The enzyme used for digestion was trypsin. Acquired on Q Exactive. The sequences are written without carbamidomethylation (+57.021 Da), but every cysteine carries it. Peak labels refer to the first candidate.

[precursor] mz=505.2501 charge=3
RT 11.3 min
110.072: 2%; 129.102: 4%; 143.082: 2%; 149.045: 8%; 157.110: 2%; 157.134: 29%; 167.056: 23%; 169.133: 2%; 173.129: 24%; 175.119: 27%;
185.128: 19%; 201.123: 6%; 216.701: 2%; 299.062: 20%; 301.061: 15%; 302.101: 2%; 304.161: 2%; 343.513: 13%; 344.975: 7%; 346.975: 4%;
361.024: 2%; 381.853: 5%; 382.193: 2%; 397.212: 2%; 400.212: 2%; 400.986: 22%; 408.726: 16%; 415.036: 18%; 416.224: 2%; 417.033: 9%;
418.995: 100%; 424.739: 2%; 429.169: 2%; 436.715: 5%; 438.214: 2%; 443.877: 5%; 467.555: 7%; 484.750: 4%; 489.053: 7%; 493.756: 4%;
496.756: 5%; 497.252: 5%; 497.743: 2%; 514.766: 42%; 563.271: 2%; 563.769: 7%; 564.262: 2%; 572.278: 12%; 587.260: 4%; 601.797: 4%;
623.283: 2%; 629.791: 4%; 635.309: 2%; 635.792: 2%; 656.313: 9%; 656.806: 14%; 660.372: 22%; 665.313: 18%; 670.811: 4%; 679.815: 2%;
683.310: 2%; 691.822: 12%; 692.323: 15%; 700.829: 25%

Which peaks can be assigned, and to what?
175.119 = y1 +R; 304.161 = y2 +E; 408.726 = y6^2+; 514.766 = y8^2+ +PD; 572.278 = y9^2+ +D; 629.791 = y10^2+ +D; 665.313 = y11^2+ +A; 443.877 = y11^3+; 700.829 = y12^2+ +A; 467.555 = y12^3+; 185.128 = b2 +LA; 157.110 = y1-H2O; 400.212 = y6-NH3^2+; 563.271 = y9-H2O^2+; 563.769 = y9-NH3^2+; 691.822 = y12-H2O^2+; 692.323 = y12-NH3^2+; 157.134 = a2; 302.101 = int. ADD

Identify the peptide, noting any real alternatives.
  LAADDPDRAERER: 99%